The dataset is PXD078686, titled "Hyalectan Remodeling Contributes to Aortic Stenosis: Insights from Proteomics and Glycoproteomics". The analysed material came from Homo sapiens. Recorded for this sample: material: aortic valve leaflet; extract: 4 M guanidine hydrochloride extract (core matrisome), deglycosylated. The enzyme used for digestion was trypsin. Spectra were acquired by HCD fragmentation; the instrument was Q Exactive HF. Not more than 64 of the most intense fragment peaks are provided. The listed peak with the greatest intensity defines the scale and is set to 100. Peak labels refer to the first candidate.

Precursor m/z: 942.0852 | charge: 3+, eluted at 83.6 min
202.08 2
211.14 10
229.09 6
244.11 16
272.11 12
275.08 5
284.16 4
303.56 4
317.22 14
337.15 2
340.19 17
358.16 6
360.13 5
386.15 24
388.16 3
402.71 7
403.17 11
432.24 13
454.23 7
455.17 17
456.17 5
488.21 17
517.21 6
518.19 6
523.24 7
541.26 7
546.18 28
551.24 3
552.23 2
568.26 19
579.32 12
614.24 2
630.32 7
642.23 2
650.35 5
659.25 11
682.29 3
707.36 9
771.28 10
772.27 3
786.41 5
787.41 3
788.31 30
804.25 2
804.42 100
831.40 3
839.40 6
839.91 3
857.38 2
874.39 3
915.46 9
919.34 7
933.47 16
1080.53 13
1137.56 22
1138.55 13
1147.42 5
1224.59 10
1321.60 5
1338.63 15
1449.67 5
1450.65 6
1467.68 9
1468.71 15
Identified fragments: [(317.22, "y3 +GLK"), (432.24, "y4 +D"), (579.32, "y5 +F"), (650.35, "y6 +A"), (707.36, "y7 +G"), (804.42, "y8 +P"), (402.71, "y8^2"), (933.47, "y9 +E"), (1080.53, "y10 +F"), (1137.56, "y11 +G"), (1224.59, "y12 +S"), (1338.63, "y13 +N"), (1467.68, "y14 +E"), (839.40, "y16^2 +PL"), (272.11, "b2 +[+26.0157]-NM"), (386.15, "b3 +N"), (546.18, "b4 +C[+57.0215]"), (659.25, "b5 +I"), (788.31, "b6 +E"), (919.34, "b7 +M"), (1147.42, "b10 +GGN"), (786.41, "y8-H2O"), (787.41, "y8-NH3"), (915.46, "y9-H2O"), (1321.60, "y13-NH3"), (1449.67, "y14-H2O"), (1450.65, "y14-NH3"), (642.23, "b5-NH3"), (771.28, "b6-NH3"), (244.11, "a2"), (358.16, "a3"), (202.08, "internal NS"), (211.14, "internal PL"), (229.09, "internal GGN"), (275.08, "internal NC[+57.0215]"), (340.19, "internal PLE"), (360.13, "internal MGGN"), (454.23, "internal NPLE"), (488.21, "internal PGAFD"), (517.21, "internal NC[+57.0215]IE"), (541.26, "internal PLENS")]
Sequences that fit:
1) [+26.0157]-NMNC[+57.0215]IEMGGNPLENSGFEPGAFDGLK [90%]
Theoretical neutral mass: 2823.2302 Da
Matched intensity: 79%
Cleavages seen: 19 of 25
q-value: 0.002
Protein: Biglycan (BGN, P21810)
Protein positions: 184-209
Taxon: Homo sapiens
Observed mass: 2823.234 Da
Order not fixed by the main ion series: N1-M2, G8-N10, P11-L12, G24-K26